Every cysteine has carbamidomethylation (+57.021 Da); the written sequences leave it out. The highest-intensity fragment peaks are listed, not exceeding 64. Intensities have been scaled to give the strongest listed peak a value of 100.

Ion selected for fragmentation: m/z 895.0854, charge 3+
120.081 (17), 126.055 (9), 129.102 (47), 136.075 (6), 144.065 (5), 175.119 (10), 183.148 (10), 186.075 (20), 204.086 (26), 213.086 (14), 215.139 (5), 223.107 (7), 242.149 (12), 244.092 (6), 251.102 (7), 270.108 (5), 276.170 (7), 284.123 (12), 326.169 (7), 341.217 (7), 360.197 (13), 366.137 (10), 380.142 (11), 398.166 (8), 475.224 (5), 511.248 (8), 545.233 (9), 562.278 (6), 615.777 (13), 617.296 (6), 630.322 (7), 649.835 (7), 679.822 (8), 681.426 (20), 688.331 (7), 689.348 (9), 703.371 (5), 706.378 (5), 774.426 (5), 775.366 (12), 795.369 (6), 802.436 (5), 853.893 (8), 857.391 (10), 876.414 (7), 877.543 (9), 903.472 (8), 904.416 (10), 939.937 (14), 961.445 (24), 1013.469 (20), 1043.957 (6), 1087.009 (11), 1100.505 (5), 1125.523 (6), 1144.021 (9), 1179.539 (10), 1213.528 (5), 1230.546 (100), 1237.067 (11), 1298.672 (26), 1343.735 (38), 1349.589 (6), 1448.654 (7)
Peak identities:
175.12,y1 +R
360.20,y3 +NA
475.22,y4 +D
617.30,y6 +AA
688.33,y7 +A
775.37,y8 +S
961.45,y9 +W
1230.55,y12 +PGD
615.78,y12^2+
679.82,y13^2+ +K
853.89,y16^2+ +SNF
904.42,y17^2+ +T
939.94,y18^2+ +A
1013.47,y19^2+ +F
1087.01,y20^2+ +F
1144.02,y21^2+ +N
1179.54,y22^2+ +A
1237.07,y23^2+ +D
857.39,y24^3+ +P
326.17,b3 +LPD
511.25,b5 +AN
876.41,b8 +FFA
1213.53,y12-NH3
183.15,a2
213.09,internal-PD
270.11,internal-PGD
276.17,internal-FK
284.12,internal-PDA
398.17,internal-PDAN
545.23,internal-PDANF
120.08,imm. F
Interpretation: LPDANFFATSNFKPGDWSAAADNAR
Match confidence: 0.99
Mods: none
Formula: C120H171N33O38
Calculated monoisotopic mass: 2682.2463 Da
Precursor mass error: -4.4 ppm
Backbone bonds with an ion: 18 of 24
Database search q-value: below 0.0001
Neutral mass: 2682.234 Da
Order not fixed by the main ion series: S10-F12, P14-D16, N23-A24

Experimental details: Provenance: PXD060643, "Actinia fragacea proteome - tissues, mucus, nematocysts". Sample origin: Actinia fragacea. Experimental condition: material: nematocysts; extract: SDT buffer protein extract, trypsin digest. Proteins were subjected to digestion with trypsin. Acquisition was done on Q Exactive HF.